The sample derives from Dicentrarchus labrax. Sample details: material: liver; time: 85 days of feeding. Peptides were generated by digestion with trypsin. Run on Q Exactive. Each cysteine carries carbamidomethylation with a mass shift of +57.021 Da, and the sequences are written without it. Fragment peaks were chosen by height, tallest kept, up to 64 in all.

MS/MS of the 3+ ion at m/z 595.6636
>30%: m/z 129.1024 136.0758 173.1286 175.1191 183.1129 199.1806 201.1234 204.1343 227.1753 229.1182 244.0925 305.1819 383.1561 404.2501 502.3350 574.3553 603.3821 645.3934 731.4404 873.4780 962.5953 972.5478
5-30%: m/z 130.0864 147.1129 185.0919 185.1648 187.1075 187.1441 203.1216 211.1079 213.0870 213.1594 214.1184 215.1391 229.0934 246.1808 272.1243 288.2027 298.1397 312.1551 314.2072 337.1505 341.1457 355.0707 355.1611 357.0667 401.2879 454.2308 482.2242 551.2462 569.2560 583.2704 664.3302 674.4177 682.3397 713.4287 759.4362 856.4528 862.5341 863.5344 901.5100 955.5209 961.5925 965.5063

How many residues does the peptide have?
A total of 18 residues.

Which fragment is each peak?
129.10 y1-18
130.09 y1-17
147.11 y1
187.11 y2-17
201.12 a2
204.13 y2
211.11 b2-18
229.12 b2
272.12 internal-VGD
305.18 y3
314.21 internal-SIL
383.16 b4-18
404.25 y4
482.22 b5-18
569.26 b6-18
574.36 y6
645.39 y7
682.34 b7-18
759.44 y8
856.45 y9-17
873.48 y9
955.52 y10-17
972.55 y10

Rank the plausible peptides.
- EVGDVSILVNNAGIVTGK - confident, 99%

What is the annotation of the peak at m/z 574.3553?
Ion y6 is the peak at m/z 574.3553: the last 6 residues (GIVTGK), charge 1+.

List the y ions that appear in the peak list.
y1, y2, y3, y4, y6, y7, y8, y9 and y10.